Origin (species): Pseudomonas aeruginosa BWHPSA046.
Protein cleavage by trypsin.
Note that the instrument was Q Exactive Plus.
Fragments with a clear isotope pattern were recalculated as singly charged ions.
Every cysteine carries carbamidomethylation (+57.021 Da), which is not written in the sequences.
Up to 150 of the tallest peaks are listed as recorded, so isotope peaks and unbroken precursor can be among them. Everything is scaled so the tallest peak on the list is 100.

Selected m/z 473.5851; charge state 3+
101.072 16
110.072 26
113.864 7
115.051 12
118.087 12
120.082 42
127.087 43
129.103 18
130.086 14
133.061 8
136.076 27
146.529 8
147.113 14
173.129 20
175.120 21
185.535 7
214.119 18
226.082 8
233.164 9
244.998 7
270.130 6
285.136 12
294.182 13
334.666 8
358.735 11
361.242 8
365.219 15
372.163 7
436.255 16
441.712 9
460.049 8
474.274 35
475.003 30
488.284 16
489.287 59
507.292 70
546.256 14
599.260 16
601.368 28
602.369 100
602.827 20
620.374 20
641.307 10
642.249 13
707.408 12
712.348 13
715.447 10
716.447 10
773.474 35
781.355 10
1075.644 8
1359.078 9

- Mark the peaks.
  147.113 y1; 294.182 y2; 365.219 y3; 436.255 y4; 507.292 y5; 620.374 y6; 707.408 y7; 641.307 b5; 712.348 b6; 129.103 y1-H2O; 130.086 y1-NH3; 781.355 b7-H2O; 233.164 a2; 214.119 AAA internal; 101.072 imm. Q; 110.072 imm. H; 120.082 imm. F

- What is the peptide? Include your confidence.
  IFHDQASLAAAFK
Match confidence: 0.99